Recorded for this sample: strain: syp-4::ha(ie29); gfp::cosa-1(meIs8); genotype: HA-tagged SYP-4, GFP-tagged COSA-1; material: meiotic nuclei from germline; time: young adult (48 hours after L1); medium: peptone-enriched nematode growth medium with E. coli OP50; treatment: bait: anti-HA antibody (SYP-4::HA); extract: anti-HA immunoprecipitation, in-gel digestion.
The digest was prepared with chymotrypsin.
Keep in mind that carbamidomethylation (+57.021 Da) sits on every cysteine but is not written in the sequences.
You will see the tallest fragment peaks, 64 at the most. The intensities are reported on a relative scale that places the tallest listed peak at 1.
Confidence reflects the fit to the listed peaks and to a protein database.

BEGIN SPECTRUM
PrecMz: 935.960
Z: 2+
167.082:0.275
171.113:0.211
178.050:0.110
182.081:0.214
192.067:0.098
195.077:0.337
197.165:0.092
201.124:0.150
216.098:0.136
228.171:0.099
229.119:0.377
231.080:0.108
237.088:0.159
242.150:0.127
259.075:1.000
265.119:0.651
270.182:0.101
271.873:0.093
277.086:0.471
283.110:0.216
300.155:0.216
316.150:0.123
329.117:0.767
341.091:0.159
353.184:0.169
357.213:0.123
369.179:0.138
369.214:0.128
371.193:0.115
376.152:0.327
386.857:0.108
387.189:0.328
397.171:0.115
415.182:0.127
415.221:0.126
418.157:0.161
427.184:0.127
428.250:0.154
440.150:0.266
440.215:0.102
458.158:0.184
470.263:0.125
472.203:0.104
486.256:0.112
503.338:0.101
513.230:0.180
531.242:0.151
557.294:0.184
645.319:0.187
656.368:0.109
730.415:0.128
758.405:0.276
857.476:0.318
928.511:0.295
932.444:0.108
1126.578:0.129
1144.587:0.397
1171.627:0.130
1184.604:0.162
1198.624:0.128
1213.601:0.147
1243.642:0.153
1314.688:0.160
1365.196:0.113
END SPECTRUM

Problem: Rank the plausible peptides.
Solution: VKSQSDLVASEVAVEM[Oxidation]Y, probability 0.99

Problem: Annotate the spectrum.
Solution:
y1	182.081
b2	228.171
y2-64	265.119
int. VAV	270.182
int. EVA	300.155
int. SDL	316.150
y2	329.117
int. VEM[Oxidation]	376.152
int. VASE	387.189
int. SDLV	415.221
int. SQSD	418.157
y3-18	440.150
y3	458.158
b6	645.319
b7	758.405
b8	857.476
b9	928.511
b11-18	1126.578
b11	1144.587
b12	1243.642
b13	1314.688

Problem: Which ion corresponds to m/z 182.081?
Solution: m/z 182.081 is identified as y1, representing the last residue (Y), charge 1+.

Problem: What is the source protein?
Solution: Innexin-8 (inx-8, Q23593), residues 340 to 356.

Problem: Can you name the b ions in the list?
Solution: b2, b6, b7, b8, b9, b11, b12 and b13.